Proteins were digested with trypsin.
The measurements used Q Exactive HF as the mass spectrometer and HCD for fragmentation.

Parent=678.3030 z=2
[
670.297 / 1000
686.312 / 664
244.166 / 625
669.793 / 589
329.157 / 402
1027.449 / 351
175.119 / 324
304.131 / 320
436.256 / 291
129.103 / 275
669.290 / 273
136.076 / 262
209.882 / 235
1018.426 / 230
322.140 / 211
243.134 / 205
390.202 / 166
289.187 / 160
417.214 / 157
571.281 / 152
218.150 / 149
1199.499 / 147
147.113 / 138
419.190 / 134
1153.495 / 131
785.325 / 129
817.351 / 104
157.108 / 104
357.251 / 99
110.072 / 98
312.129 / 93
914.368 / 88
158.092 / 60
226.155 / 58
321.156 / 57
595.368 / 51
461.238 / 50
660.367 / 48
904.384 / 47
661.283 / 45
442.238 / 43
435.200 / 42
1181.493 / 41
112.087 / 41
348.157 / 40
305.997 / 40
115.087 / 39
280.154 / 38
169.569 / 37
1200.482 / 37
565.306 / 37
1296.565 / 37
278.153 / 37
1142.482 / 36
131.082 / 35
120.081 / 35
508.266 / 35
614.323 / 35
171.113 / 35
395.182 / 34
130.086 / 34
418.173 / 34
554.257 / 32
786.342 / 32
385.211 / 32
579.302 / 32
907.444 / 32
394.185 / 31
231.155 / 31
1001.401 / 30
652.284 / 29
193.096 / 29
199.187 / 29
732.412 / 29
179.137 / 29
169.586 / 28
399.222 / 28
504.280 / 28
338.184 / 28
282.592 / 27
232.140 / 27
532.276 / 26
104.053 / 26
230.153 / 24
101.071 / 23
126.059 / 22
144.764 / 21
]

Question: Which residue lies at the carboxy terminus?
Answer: Arginine (R)

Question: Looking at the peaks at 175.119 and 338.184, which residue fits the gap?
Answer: The step is 163.065; tyrosine (Y) has residue mass 163.063 and matches it.

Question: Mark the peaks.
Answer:
  175.119 y1 +R
  338.184 y2 +Y
  670.297 y5 +MSN
  785.325 y6 +D
  914.368 y7 +E
  1027.449 y8 +I
  1142.482 y9 +D
  1199.499 y10 +G
  329.157 b3 +RGD
  442.238 b4 +I
  571.281 b5 +E
  686.312 b6 +D
  817.351 b7 +M
  904.384 b8 +S
  1018.426 b9 +N
  1181.493 b10 +Y
  157.108 y1-H2O
  158.092 y1-NH3
  321.156 y2-NH3
  435.200 y3-NH3
  652.284 y5-H2O
  312.129 b3-NH3
  554.257 b5-NH3
  1001.401 b9-NH3
  1153.495 a10
  669.793 prec-NH3++
  243.134 internal IE
  104.053 imm. M
  112.087 imm. R-NH3
  136.076 imm. Y

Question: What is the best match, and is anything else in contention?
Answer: RGDIEDMSNYR
Confidence: confident

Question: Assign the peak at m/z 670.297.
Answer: m/z 670.297 represents y5, namely the last 5 residues (MSNYR), charge 1+.